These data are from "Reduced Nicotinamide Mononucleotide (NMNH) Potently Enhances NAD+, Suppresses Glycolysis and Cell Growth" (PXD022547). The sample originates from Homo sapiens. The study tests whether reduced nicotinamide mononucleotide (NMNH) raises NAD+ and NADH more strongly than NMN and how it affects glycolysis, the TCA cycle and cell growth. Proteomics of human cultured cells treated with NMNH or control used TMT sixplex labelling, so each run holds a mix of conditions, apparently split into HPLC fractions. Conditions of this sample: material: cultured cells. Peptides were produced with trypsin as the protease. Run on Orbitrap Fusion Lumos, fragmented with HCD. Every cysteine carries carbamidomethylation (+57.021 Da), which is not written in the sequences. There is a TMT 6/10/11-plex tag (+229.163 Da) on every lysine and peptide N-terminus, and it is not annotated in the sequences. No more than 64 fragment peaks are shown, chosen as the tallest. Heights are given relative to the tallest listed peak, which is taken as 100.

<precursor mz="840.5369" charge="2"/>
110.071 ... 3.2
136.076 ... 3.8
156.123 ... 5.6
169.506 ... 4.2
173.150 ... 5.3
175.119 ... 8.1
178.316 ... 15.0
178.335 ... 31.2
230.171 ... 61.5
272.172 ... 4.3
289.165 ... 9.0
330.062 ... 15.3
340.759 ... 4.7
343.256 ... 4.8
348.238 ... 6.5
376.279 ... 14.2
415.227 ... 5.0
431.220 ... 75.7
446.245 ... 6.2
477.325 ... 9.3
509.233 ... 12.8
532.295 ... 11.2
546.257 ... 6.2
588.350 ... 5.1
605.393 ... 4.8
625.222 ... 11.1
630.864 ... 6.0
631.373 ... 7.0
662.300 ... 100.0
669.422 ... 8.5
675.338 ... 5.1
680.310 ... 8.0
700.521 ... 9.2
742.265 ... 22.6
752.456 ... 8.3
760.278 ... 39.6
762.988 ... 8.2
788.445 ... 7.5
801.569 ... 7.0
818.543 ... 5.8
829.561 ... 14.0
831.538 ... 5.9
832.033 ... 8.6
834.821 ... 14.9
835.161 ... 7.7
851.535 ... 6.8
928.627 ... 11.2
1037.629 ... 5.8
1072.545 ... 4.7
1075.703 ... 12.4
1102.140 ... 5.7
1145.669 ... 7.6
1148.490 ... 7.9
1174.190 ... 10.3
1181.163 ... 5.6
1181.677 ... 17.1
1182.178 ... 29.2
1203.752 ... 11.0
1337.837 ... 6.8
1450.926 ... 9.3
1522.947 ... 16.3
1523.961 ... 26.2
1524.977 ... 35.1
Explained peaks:
  376.28 y1
  477.33 y2
  605.39 y3
  752.46 y4
  851.54 y5
  1337.84 y7
  669.42 y7^2
  343.26 b1
  700.52 b2
  829.56 b3
  928.63 b4
  1075.70 b5
  1203.75 b6
  588.35 y3-NH3
  801.57 a3
  831.54 p-H2O^2
  832.03 p-NH3^2
  230.17 whole tag
Ranked matches:
  LKEVFQTK, probability 99%
Mods: only the fixed ones | Chemical formula: C70[13C]12H137N14[15N]3O19 | Monoisotopic mass: 1679.0590 Da | Precursor mass error: +0.1 ppm | Cleavages seen: 7 of 7 | Source protein: Mitotic spindle assembly checkpoint protein MAD1 (MAD1L1, Q9Y6D9) | Position in protein: 618-625 | Taxon: Homo sapiens | Precursor neutral mass: 1679.059 Da